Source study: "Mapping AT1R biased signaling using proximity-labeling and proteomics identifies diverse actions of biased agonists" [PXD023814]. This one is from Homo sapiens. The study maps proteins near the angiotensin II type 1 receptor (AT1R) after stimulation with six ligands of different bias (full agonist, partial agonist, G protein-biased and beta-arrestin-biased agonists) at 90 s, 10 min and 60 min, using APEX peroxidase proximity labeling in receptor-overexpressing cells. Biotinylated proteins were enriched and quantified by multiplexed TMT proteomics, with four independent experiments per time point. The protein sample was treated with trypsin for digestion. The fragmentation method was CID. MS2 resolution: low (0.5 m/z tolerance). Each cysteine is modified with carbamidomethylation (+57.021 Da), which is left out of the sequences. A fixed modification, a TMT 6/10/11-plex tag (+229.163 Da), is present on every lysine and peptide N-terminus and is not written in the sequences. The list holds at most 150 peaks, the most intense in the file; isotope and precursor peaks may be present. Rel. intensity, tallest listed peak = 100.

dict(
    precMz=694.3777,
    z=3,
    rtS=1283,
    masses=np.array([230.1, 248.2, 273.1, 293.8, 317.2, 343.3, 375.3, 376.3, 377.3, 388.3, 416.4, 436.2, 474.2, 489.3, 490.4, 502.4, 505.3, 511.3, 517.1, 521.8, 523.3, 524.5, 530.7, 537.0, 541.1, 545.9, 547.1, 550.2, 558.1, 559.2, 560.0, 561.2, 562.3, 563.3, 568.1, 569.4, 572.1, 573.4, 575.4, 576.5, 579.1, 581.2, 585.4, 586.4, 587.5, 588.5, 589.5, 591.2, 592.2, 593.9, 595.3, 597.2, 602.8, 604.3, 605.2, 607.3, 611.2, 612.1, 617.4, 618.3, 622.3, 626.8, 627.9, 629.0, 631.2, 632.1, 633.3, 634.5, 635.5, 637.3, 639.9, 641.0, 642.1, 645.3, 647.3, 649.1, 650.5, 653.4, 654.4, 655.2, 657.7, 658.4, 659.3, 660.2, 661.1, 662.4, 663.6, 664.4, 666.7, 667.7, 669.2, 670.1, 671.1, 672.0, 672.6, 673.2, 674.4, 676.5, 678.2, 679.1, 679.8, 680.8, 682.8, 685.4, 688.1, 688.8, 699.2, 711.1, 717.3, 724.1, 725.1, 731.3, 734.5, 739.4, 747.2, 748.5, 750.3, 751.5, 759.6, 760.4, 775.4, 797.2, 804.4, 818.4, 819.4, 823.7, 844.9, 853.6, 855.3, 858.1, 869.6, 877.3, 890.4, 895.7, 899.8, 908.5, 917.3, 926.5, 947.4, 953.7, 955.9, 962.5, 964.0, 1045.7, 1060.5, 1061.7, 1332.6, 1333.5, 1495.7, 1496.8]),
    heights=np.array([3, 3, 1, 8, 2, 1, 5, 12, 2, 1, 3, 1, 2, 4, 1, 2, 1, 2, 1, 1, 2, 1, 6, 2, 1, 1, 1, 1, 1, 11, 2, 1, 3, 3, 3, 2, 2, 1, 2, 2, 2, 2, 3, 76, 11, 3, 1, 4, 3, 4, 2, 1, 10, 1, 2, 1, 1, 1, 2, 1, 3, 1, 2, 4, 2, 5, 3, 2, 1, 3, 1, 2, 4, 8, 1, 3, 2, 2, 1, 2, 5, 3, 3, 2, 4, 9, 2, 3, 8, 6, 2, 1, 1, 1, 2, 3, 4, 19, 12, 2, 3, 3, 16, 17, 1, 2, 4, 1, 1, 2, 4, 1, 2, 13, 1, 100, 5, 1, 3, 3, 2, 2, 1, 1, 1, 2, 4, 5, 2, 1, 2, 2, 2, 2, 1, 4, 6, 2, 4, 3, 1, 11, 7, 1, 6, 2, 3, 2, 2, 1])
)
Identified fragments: 376.3 (y1), 489.3 (y2), 586.4 (y3), 511.3 (y7++), 890.4 (b6), 947.4 (b7), 1060.5 (b8), 602.8 (b10++), 1332.6 (b11), 666.7 (b11++), 1495.7 (b12), 748.5 (b12++), 739.4 (b12-H2O++), 559.2 (b9++ or y8-H2O++), 645.3 (y10-NH3++ or y10-H2O++), 377.3 (y1 isotope), 490.4 (y2 isotope), 587.5 (y3 isotope), 1333.5 (b11 isotope), 1496.8 (b12 isotope)
Proposed peptide: ETSIDDGLGSQYPLK
Posterior probability: 0.99
Mods: only the fixed ones
Chemical formula: C86[13C]8H151N19[15N]2O31
Matched intensity: 43%
From protein: Nuclear factor of activated T-cells, cytoplasmic 3 (NFATC3, Q12968)
Position in protein: 370-384
Species: Homo sapiens